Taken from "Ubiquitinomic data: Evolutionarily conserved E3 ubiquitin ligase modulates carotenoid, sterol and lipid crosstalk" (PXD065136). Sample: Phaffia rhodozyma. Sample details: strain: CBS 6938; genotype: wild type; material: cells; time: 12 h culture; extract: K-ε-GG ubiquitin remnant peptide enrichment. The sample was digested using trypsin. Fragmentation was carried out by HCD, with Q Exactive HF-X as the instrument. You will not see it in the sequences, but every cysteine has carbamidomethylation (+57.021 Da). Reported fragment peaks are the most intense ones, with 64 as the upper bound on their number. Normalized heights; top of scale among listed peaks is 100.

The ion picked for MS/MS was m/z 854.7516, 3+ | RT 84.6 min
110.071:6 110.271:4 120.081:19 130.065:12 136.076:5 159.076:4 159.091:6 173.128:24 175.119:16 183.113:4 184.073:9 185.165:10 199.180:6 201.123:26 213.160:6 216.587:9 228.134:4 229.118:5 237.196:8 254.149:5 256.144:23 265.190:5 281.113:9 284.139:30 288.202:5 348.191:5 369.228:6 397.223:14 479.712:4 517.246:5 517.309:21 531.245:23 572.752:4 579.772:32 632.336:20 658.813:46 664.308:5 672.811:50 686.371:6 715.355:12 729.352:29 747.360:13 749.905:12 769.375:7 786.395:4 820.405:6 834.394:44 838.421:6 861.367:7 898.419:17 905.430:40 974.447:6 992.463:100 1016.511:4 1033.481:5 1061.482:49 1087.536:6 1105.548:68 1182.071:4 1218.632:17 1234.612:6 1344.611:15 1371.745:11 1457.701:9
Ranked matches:
  TVFFHHEYPWIISASDDQTIR - 0.99
Monoisotopic mass: 2561.2339 Da | Intensity explained: 77% | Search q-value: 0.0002 | Protein match: Coatomer subunit alpha (A0A0F7SNQ0) | Organism: Phaffia rhodozyma | Precursor neutral mass: 2561.233 Da
Peak identities:
y1: 175.119
y2: 288.202
y4: 517.309
y5: 632.336
y6: 747.360
y7: 834.394
y8: 905.430
y9: 992.463
y10: 1105.548
y11: 1218.632
b2: 201.123
b3: 348.191
b6: 769.375
b7: 898.419
b8: 1061.482
b8(2+): 531.245
b9(2+): 579.772
b10: 1344.611
b10(2+): 672.811
b11: 1457.701
b11(2+): 729.352
y9-18: 974.447
y10-18: 1087.536
b2-18: 183.113
b13-18(2+): 820.405
a2: 173.128
a8: 1033.481
SA internal: 159.076
PW-28 internal: 256.144
PW internal: 284.139
PWI internal: 397.223
immonium H: 110.071
immonium F: 120.081
immonium Y: 136.076
immonium W: 159.091